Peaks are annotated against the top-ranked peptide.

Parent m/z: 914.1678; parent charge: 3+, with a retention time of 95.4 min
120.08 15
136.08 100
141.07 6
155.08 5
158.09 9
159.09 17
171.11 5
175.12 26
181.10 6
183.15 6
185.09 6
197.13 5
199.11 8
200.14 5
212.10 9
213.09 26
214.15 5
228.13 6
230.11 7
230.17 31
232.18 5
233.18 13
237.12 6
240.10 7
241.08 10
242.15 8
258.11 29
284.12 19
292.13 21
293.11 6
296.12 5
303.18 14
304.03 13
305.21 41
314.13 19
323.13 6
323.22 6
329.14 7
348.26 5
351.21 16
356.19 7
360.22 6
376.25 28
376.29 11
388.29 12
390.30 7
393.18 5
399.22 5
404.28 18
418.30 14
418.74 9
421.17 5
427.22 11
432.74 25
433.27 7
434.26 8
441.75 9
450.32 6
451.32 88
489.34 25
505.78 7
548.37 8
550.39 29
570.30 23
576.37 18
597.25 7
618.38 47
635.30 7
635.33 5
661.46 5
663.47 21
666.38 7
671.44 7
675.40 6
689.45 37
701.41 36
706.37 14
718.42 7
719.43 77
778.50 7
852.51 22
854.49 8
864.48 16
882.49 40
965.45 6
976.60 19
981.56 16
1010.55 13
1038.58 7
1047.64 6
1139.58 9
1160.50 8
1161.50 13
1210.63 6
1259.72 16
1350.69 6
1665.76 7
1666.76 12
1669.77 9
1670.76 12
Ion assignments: 451.32 y(1), 550.39 y(2), 663.47 y(3), 778.50 y(4), 976.60 y(6), 1047.64 y(7), 1259.72 y(9), 376.25 b(1), 489.34 b(2), 618.38 b(3), 719.43 b(4), 882.49 b(5), 1010.55 b(6), 1139.58 b(7), 1210.63 b(8), 701.41 b(4)-H2O, 864.48 b(5)-H2O, 1350.69 b(10)-H2O, 348.26 a(1), 854.49 a(5), 212.10 internal AAS-H2O, 230.11 internal AAS, 284.12 internal PDA, 296.12 internal PTD-H2O, 314.13 internal PTD, 329.14 internal QEA, 393.18 internal TYQ, 421.17 internal YQE, 427.22 internal PTDL, 597.25 internal PDAPTD, 136.08 Y immonium, 305.21 cleaved tag
Best hit: (tmtpro)-AIETYQEAASLPDAPTDLVK(tmtpro) (very high, 99%)
Cleavages seen: 15 of 19

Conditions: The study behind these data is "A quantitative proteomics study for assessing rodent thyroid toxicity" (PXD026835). Sample origin: Rattus norvegicus. Conditions of this sample: strain: Wistar (RjHan:WI), male; material: liver; fraction: 2. Proteins were subjected to digestion with trypsin. Fragmentation: HCD; instrument: Q Exactive HF.